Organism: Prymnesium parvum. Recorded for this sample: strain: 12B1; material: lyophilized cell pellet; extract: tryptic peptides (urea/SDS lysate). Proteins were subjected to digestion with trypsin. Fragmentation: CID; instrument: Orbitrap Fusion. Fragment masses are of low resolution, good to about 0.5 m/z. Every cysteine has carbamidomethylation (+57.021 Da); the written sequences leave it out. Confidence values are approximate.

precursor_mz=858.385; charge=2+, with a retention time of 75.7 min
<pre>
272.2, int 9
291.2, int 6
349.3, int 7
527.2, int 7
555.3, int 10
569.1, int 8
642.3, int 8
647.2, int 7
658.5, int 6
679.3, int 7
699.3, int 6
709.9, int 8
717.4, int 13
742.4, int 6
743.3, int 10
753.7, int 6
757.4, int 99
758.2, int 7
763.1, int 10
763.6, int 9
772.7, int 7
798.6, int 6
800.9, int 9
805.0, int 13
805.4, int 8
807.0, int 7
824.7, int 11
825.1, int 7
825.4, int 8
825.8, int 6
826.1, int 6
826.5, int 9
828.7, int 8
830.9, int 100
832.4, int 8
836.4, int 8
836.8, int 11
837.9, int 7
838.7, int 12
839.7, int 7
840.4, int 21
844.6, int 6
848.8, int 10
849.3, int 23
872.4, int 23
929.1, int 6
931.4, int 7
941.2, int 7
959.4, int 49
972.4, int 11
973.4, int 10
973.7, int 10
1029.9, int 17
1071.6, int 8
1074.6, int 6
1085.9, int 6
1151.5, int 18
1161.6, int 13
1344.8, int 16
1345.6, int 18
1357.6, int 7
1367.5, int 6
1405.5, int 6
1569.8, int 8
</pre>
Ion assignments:
mz,ion
349.3,y(3)
527.2,a(4)
555.3,b(4)
743.3,b(6)
757.4,y(7)
849.3,parent-H2O++
872.4,y(8)
931.4,a(8)
959.4,b(8)
973.7,y(9)
1074.6,y(10)
1161.6,y(11)
1367.5,b(12)
1405.5,y(13)
1569.8,b(14)
Ranking:
1. FYDESTTDPPTIAMK - good, 90%
Formula: C76H114N16O27S | Share of listed intensity explained: 35% | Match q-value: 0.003 | Source protein: Protein ENHANCED DISEASE RESISTANCE 2 C-terminal domain-containing protein (AB1Y20_003502, A0AB34JD44) | Position in protein: 255-269 | Organism: Prymnesium parvum | Neutral mass: 1714.755 Da | Order not fixed by the main ion series: F1-Y2, D3-E4, P9-I12, A13-M14